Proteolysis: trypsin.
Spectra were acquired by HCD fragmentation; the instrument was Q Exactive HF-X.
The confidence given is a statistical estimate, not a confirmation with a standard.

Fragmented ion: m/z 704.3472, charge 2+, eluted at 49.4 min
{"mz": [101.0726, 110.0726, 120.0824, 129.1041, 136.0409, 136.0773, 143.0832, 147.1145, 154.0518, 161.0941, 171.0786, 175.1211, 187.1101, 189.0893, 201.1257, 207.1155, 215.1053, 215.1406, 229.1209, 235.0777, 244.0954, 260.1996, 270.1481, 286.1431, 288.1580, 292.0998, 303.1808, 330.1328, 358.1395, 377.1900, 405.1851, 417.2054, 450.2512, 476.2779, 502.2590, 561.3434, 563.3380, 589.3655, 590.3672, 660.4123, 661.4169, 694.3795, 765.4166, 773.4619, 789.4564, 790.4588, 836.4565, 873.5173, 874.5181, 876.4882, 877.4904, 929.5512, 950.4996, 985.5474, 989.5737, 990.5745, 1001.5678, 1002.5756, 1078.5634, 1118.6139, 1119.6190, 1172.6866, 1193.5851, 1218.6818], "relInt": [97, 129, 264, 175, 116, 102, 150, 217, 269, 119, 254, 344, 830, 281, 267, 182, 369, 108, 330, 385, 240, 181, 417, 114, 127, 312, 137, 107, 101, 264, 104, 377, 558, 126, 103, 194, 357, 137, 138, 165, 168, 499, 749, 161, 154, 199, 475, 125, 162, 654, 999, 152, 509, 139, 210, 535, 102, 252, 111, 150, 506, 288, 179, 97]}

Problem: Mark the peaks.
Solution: {"175.1211": "y1", "303.1808": "y2", "450.2512": "y3", "563.3380": "y4", "694.3795": "y5", "765.4166": "y6", "836.4565": "y7", "950.4996": "y8", "1078.5634": "y9", "1193.5851": "y10", "215.1053": "b2", "330.1328": "b3", "187.1101": "a2", "358.1395": "int(DQN)", "101.0726": "Imm-Q", "120.0824": "Imm-F"}

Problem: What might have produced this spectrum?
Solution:
  DVDQNAAMIFQR (near certain)
Apparently also in the isolation window: TSVEISEVTTLAR, charge 2, m/z 703.39; its peaks: b2 189.0893, b3 288.1580, b4 417.2054, y5 561.3434, y6 660.4123, y7 789.4564, y8 876.4882, y9 989.5737, y10 1118.6139